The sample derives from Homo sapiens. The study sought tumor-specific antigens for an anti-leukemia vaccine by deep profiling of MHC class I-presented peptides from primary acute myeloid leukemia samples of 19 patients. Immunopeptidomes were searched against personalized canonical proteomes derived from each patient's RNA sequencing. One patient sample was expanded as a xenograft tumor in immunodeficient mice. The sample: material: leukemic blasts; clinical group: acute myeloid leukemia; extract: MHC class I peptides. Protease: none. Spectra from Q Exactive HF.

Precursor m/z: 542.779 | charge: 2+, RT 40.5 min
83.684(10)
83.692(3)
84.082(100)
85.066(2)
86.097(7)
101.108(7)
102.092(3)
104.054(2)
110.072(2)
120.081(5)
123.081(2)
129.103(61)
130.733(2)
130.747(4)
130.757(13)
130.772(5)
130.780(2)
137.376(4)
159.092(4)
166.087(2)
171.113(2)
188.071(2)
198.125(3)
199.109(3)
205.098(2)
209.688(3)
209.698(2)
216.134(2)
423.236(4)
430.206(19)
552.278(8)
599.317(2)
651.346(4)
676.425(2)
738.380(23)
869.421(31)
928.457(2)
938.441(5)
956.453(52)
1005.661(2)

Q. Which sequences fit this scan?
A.
- KSMSVERTF, secure, 99%

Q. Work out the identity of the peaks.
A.
84.082 → Imm-K-NH3
101.108 → a1
104.054 → Imm-M
120.081 → Imm-F
166.087 → y1
198.125 → b2-H2O
199.109 → b2-NH3
216.134 → b2
423.236 → y3
552.278 → y4
651.346 → y5
738.380 → y6
869.421 → y7
938.441 → y8-H2O
956.453 → y8

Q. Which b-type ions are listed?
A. b2.